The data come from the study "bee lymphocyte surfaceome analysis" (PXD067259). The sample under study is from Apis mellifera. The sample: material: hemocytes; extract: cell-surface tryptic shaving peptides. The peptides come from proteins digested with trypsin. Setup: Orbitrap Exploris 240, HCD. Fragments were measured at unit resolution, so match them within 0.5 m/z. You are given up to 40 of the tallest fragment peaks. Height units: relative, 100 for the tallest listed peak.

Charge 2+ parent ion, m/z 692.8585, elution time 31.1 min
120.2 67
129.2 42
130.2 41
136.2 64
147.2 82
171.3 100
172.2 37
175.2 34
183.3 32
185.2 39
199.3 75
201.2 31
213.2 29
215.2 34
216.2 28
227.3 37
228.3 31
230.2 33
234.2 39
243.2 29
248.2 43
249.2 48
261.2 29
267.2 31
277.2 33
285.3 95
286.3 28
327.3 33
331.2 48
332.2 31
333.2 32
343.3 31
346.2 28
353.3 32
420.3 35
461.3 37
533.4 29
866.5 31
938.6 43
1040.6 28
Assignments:
y1	147.2
y4	461.3
y7	866.5
b2	171.3
y1-H2O	129.2
a3	230.2
imm. F	120.2
imm. Y	136.2
Interpretation: IGSNFYEITNVK (confidence 90%)
Mods: none; Elemental formula: C63H97N15O20; Precursor error: -0.7 ppm; Bond coverage: 4 of 11; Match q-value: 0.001; Protein match: Nucleolar GTP-binding protein 2 (LOC725378, A0A7M7G965); Location: 679-690; Precursor neutral mass: 1383.702 Da